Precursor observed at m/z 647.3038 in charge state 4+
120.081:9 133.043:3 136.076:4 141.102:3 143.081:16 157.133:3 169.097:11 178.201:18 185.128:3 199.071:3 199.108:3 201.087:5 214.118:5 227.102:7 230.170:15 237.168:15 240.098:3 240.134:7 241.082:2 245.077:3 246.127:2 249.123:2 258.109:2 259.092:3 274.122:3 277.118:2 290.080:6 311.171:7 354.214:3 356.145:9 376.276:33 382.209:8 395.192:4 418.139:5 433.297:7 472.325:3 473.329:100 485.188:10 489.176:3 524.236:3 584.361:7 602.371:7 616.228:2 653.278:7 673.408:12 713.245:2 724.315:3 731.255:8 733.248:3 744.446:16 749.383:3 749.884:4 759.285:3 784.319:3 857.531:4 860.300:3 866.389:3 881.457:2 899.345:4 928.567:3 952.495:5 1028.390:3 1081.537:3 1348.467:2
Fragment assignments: 376.276 [y1 +K[TMT6plex]], 473.329 [y2 +P], 237.168 [y2++], 602.371 [y3 +E], 673.408 [y4 +A], 744.446 [y5 +A], 857.531 [y6 +L], 928.567 [y7 +A], 143.081 [b2 +AA], 214.118 [b3 +A], 311.171 [b4 +P], 382.209 [b5 +A], 866.389 [b9], 584.361 [y3-H2O], 354.214 [a5], 141.102 [internal-AP-CO], 157.133 [internal-AL-CO], 169.097 [internal-AP], 185.128 [internal-AL], 199.108 [internal-PE-CO], 201.087 [internal-AE], 227.102 [internal-PE], 240.098 [internal-EQ-H2O], 240.134 [internal-AAP], 241.082 [internal-EE-H2O], 245.077 [internal-DE], 258.109 [internal-EQ], 259.092 [internal-EE], 290.080 [internal-EC[Carbamidomethyl]], 356.145 [internal-PEE], 395.192 [internal-PAPE], 418.139 [internal-C[Carbamidomethyl]EQ], 485.188 [internal-PEEE], 489.176 [internal-C[Carbamidomethyl]EQA], 524.236 [internal-PAPEE], 616.228 [internal-PEEEM], 653.278 [internal-PAPEEE], 731.255 [internal-PEEEMD], 133.043 [imm. C(cam)], 230.170 [tag ion]
Call: AAAPAPEEEMDEC[Carbamidomethyl]EQALAAEPK[TMT6plex]
Estimated confidence: confident
Formula: C105[13C]4H173N26[15N]O41S2; Calculated monoisotopic mass: 2585.1828 Da; Matched intensity: 79%; Protein match: Elongation factor 1-gamma (Eef1g, Q9D8N0); Position in protein: 254-275; Residues the ladder does not order: P6-E9, M10-Q15

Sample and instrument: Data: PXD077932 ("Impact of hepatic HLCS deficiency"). The material is from Mus musculus. Experimental condition: run type: fraction series; material: liver; genotype: Hlcs floxed; time: 24 h fasted; tmt mix: eGFP-injected control and iCre-injected Hlcs liver knockout; fraction: 21. Digestion was done with trypsin. Precursors were fragmented using HCD; instrument: Orbitrap Fusion Lumos.